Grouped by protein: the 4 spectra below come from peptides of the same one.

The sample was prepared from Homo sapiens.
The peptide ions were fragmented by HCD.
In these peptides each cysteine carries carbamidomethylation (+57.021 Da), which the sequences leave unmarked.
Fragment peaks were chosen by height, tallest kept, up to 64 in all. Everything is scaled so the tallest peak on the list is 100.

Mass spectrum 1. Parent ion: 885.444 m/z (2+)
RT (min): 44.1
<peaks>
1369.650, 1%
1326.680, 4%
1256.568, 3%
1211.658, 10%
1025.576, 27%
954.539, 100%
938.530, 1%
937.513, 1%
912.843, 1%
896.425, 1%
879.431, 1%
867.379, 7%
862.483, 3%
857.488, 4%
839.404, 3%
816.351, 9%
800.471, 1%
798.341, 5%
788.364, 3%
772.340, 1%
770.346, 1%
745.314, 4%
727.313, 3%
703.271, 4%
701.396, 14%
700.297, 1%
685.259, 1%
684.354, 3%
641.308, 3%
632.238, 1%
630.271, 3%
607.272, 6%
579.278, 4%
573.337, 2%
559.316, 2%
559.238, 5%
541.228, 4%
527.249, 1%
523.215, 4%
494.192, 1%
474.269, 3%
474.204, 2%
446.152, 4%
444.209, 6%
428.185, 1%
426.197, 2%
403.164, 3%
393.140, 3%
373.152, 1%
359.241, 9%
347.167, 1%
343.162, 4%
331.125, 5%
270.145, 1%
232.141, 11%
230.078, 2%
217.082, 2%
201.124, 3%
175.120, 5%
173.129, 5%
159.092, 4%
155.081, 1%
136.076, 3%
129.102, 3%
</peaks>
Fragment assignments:
ion	m/z
y(1)	175.120
y(3)	359.241
y(4)	474.269
y(5)	573.337
y(7)	701.396
y(8)	800.471
y(9)	857.488
y(10)	954.539
y(11)	1025.576
y(12)	1211.658
y(13)	1326.680
b(4)	343.162
b(5)	444.209
b(6)	559.238
b(7)	745.314
b(8)	816.351
y(10)-NH3	937.513
b(5)-H2O	426.197
b(6)-H2O	541.228
b(7)-H2O	727.313
b(8)-H2O	798.341
a(8)	788.364
int PG	155.081
int DT	217.082
int GGD	230.078
int GGDT	331.125
int DWA	373.152
int TDW	403.164
imm. W	159.092
Candidates, best first:
* LGGDTDWAPGVGAVDLAR, probability 99%

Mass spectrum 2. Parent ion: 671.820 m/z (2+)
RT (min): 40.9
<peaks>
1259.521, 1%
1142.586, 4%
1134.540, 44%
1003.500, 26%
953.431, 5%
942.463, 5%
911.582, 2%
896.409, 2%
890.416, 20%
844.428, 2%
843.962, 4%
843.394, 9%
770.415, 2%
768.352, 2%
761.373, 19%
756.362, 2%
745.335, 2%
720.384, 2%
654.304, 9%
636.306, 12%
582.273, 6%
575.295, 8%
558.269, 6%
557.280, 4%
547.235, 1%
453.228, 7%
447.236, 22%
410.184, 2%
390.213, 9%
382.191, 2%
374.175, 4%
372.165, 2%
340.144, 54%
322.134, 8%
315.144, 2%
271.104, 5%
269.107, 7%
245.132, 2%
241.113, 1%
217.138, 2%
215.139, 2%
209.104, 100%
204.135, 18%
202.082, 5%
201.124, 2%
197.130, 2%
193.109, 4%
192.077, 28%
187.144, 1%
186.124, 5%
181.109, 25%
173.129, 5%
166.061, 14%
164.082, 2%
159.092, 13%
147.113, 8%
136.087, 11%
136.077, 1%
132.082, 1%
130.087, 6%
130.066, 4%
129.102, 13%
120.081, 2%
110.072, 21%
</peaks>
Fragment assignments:
ion	m/z
y(1)	147.113
y(2)	204.135
y(3)	390.213
y(4)	447.236
y(5)	575.295
y(6)	761.373
y(7)	890.416
y(8)	1003.500
y(9)	1134.540
y(10)^2+	636.306
b(2)	209.104
b(3)	340.144
b(4)	453.228
b(5)	582.273
b(6)	768.352
b(7)	896.409
b(8)	953.431
y(1)-H2O	129.102
y(1)-NH3	130.087
y(2)-H2O	186.124
y(5)-NH3	558.269
b(3)-H2O	322.134
a(2)	181.109
int MI-CO	217.138
int HM-CO	241.113
int MI	245.132
int HM	269.107
int WQ	315.144
int WQG	372.165
int MIE	374.175
int HMI	382.191
imm. H	110.072
imm. W	159.092
Candidates, best first:
* AHMIEWQGWGK, probability 99%

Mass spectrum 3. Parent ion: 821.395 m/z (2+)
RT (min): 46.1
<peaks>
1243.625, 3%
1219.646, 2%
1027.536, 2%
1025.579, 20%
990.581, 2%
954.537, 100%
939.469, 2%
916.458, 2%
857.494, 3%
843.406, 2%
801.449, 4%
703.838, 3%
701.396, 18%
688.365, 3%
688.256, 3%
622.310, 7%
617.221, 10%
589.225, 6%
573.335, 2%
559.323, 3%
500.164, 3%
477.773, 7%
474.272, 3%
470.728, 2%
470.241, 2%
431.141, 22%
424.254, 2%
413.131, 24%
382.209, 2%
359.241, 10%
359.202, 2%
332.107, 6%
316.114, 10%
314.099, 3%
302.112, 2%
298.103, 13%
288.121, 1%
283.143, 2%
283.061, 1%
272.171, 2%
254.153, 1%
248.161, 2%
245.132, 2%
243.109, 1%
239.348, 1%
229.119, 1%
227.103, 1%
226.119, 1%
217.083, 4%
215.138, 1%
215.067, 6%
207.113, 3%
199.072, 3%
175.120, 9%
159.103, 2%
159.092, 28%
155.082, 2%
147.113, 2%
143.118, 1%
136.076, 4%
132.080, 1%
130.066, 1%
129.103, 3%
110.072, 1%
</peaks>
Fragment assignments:
ion	m/z
y(1)	175.120
y(3)	359.241
y(4)	474.272
y(5)	573.335
y(7)	701.396
y(9)	857.494
y(10)	954.537
y(10)^2+	477.773
y(11)	1025.579
b(2)	215.067
b(3)	316.114
b(4)	431.141
b(5)	617.221
b(6)	688.256
b(3)-H2O	298.103
b(4)-H2O	413.131
a(3)	288.121
a(5)	589.225
int PG	155.082
int DT-H2O	199.072
int DT	217.083
int APG	226.119
int DL	229.119
int PGV	254.153
int DW	302.112
int DTD-H2O	314.099
int DTD	332.107
int PGVGA	382.209
imm. W	159.092
Candidates, best first:
* [Acetyl]-GDTDWAPGVGAVDLAR, probability 99%

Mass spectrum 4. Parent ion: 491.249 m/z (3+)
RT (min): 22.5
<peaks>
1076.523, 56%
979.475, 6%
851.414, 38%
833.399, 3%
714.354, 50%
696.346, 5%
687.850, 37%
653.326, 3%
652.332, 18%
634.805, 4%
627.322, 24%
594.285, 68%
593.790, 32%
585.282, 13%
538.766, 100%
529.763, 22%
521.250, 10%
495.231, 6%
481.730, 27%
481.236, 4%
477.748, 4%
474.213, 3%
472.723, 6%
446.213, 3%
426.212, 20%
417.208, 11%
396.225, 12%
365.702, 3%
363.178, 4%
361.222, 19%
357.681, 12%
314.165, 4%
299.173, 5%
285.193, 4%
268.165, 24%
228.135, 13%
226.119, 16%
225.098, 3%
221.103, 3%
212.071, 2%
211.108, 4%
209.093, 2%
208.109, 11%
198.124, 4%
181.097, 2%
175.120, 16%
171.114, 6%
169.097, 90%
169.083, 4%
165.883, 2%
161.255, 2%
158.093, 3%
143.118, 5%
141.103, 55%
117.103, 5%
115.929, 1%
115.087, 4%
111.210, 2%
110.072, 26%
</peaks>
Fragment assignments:
ion	m/z
y(1)	175.120
y(3)	361.222
y(5)	627.322
y(5)^2+	314.165
y(6)	714.354
y(6)^2+	357.681
y(7)	851.414
y(7)^2+	426.212
y(8)	979.475
y(9)	1076.523
y(9)^2+	538.766
y(11)^2+	652.332
y(12)^2+	687.850
b(2)	169.097
b(3)	268.165
b(4)	396.225
y(1)-NH3	158.093
y(6)-H2O	696.346
y(7)-H2O	833.399
y(7)-H2O^2+	417.208
y(8)-H2O^2+	481.236
y(8)-NH3^2+	481.730
y(9)-H2O^2+	529.763
y(10)-H2O^2+	593.790
y(10)-NH3^2+	594.285
a(2)	141.103
int AV-CO	143.118
int AV	171.114
int QP-CO	198.124
int HS	225.098
int QP	226.119
int VQ	228.135
int AVQ	299.173
int PQH	363.178
imm. H	110.072
Candidates, best first:
* PAVQPQHSHESVR, probability 99%

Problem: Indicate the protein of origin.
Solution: Protein FAM131B (FAM131B, Q86XD5).

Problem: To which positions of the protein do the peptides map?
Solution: AHMIEWQGWGK (83-93), PAVQPQHSHESVR (95-107), LGGDTDWAPGVGAVDLAR (253-270), GDTDWAPGVGAVDLAR (255-270).

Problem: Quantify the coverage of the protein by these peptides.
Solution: Covered: 42 of 332 residues = 13%.